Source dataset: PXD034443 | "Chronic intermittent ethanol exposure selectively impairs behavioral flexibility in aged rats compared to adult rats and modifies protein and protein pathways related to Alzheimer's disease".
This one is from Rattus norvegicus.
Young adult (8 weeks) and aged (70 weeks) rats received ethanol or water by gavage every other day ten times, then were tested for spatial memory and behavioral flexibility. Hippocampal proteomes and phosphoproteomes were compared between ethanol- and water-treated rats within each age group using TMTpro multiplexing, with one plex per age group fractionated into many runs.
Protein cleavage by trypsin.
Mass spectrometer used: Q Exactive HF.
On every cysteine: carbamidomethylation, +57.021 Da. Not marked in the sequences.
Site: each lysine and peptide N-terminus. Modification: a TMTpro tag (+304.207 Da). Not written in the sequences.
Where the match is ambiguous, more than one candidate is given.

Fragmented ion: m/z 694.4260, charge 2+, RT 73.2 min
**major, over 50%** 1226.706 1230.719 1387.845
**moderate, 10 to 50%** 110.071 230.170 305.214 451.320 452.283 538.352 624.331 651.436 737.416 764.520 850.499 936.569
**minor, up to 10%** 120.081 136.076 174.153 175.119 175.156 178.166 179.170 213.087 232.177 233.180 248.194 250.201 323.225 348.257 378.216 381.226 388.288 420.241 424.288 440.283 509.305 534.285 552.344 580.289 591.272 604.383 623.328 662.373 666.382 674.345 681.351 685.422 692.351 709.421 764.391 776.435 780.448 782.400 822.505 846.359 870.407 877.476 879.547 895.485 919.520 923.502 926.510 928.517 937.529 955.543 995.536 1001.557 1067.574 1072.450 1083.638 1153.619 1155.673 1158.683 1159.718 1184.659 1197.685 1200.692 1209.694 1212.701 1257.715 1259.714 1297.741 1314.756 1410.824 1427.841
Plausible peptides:
* FGDLISK: very strong, 99%
Formula: C52[13C]14H108N10[15N]4O17
Matched intensity: 50%
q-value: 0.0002
Protein match: Anion exchange protein 3 (Slc4a3, P23348)
Protein positions: 47-53
Species: Rattus norvegicus
Observed mass: 1386.837 Da
Residues whose order the peaks leave open: none
Matched peaks: {"immonium F": 120.08, "cleaved tag": 305.21, "a1": 424.29, "y1": 451.32, "b1": 452.28, "b2": 509.31, "y2": 538.35, "b3": 624.33, "y3": 651.44, "precursor-H2O(2+)": 685.42, "a4": 709.42, "b4": 737.42, "y4": 764.52, "a5": 822.51, "b5": 850.50, "y5": 879.55, "b6-H2O": 919.52, "y6": 936.57, "b6": 937.53, "precursor": 1387.85}